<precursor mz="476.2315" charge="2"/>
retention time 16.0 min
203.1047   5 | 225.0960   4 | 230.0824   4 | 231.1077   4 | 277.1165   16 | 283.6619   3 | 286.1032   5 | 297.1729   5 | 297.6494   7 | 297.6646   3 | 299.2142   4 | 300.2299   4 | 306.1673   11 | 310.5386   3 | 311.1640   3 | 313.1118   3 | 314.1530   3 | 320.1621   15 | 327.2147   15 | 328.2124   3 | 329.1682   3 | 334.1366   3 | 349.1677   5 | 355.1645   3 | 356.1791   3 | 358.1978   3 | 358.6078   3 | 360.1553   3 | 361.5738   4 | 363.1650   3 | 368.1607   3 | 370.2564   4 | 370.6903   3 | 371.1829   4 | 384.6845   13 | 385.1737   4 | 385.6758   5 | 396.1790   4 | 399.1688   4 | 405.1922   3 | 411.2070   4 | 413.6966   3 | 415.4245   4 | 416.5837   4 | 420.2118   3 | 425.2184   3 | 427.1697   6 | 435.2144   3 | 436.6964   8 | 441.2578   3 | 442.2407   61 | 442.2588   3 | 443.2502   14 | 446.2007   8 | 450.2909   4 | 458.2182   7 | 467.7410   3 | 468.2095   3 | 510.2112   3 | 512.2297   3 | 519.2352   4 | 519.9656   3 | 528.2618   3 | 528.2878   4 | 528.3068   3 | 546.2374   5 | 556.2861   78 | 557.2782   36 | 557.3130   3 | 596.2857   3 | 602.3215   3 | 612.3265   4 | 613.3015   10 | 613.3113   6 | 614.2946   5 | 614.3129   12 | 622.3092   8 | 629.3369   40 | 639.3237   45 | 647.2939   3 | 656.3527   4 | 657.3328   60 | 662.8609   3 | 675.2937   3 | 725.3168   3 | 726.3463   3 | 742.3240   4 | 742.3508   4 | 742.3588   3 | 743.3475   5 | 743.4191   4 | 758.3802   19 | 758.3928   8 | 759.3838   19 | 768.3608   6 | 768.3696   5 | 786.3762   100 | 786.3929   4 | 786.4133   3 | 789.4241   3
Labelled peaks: y2-18 277.1165; a3 299.2142; b6-18(2+) 320.1621; b3 327.2147; b6(2+) 329.1682; b7-18(2+) 384.6845; b7-17(2+) 385.1737; y3 396.1790; b4-17 425.2184; b4 442.2407; a5 528.2878; b5 556.2861; a6 629.3369; b6-18 639.3237; b6 657.3328; a7 758.3802; b7-18 768.3608; b7 786.3762
Call: RGLDNTEF [0.98]
Mass error: +2.8 ppm | Matched intensity: 55% | Bonds covered: 5 of 7 | Order not fixed by the main ion series: R1-L3

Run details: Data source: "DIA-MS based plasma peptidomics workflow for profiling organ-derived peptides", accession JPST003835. Source organism: Mus musculus. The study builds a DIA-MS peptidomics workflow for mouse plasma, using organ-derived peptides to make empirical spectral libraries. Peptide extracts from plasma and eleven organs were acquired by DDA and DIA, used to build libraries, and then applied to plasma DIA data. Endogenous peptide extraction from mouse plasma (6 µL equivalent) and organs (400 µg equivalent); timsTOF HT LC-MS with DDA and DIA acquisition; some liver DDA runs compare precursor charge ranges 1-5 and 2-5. Experimental condition: material: plasma; extract: endogenous peptide extract. The peptides were analyzed without enzymatic digestion. Instrument = timsTOF HT.